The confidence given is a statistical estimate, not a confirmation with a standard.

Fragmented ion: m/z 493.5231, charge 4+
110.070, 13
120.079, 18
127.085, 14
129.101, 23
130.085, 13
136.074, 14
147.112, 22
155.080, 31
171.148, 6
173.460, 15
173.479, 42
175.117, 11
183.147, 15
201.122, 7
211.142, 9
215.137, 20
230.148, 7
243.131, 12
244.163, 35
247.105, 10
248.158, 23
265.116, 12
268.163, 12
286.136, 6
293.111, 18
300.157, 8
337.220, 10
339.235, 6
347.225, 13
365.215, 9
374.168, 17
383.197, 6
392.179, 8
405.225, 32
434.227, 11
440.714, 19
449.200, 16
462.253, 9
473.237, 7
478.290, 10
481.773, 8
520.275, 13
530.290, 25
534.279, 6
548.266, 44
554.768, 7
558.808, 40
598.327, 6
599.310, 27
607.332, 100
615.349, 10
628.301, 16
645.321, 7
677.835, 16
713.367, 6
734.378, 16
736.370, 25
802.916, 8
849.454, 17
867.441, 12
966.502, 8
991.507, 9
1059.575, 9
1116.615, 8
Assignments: 147.112 y1; 248.158 y2; 347.225 y3; 462.253 y4; 599.310 y5; 300.157 y5^2; 736.370 y6; 849.454 y7; 481.773 y8^2; 1059.575 y9; 530.290 y9^2; 1116.615 y10; 558.808 y10^2; 607.332 y11^2; 405.225 y11^3; 293.111 b2; 392.179 b3; 548.266 b5; 645.321 b6; 129.101 y1-18; 130.085 y1-17; 230.148 y2-18; 598.327 y11-18^2; 374.168 b3-18; 473.237 b4-18; 991.507 b10-18; 265.116 a2; 520.275 a5; 127.085 int(GP-28); 155.080 int(GP); 183.147 int(PL-28); 201.122 int(VT); 211.142 int(PL); 268.163 int(GPL); 365.215 int(GPLP); 713.367 int(PLLHHD); 110.070 imm(H); 136.074 imm(Y)
Putative IDs: {"EYVVGPLPGPLLHHDVTK": 0.99}
Modified residues: none
Precursor error: +0.4 ppm
Source protein: Amine oxidase (ROHU_015415, A0A498NNS7)
Position in protein: 97-114
Taxon: Labeo rohita
Measured neutral mass: 1970.063 Da

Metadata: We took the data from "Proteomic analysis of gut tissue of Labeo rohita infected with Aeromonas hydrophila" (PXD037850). The specimen is from Labeo rohita. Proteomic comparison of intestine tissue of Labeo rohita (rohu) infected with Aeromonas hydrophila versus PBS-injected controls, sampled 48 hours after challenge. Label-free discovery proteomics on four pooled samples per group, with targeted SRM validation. Recorded for this sample: material: intestine tissue; treatment: vehicle (PBS injection); time: 48 hours post infection. Enzyme: trypsin. The mass spectrometer used was Orbitrap Fusion, with HCD as the fragmentation method.